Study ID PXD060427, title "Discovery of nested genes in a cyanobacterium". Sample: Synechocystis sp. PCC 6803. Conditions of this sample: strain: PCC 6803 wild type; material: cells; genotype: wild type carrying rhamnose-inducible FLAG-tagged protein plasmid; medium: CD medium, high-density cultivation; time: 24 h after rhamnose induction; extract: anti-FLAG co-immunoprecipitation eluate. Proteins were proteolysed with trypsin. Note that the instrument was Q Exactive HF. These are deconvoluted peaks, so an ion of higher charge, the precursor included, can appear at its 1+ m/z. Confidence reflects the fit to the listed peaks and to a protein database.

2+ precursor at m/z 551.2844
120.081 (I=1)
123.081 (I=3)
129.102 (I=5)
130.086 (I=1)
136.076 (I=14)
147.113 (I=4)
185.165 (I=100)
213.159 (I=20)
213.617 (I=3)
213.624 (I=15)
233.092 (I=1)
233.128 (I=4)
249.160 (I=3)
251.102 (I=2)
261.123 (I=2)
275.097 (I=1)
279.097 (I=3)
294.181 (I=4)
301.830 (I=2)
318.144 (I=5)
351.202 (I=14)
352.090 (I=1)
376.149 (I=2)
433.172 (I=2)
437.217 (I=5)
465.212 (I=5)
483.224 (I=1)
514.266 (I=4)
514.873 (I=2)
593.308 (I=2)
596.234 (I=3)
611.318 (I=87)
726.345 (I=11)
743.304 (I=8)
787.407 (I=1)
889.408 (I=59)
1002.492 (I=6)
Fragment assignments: y1 at 147.11 | y2 at 294.18 | y3 at 351.20 | y4 at 514.27 | y5 at 611.32 | y6 at 726.35 | y7 at 889.41 | y8 at 1002.49 | b2 at 213.16 | y1-H2O at 129.10 | y1-NH3 at 130.09 | a2 at 185.17 | internal-PY-CO at 233.13 | internal-YD-CO at 251.10 | internal-PY at 261.12 | internal-YD at 279.10 | internal-PYG at 318.14 | internal-YDP at 376.15 | internal-DPYG at 433.17 | internal-PYGF at 465.21 | Imm-F at 120.08 | Imm-Y at 136.08
Rank 1: VIYDPYGFK [99%]
Backbone bonds with an ion: 8 of 8 | Protein match: 1,4-alpha-glucan branching enzyme GlgB (glgB, P52981) | Species: Synechocystis sp. | Measured neutral mass: 1100.554 Da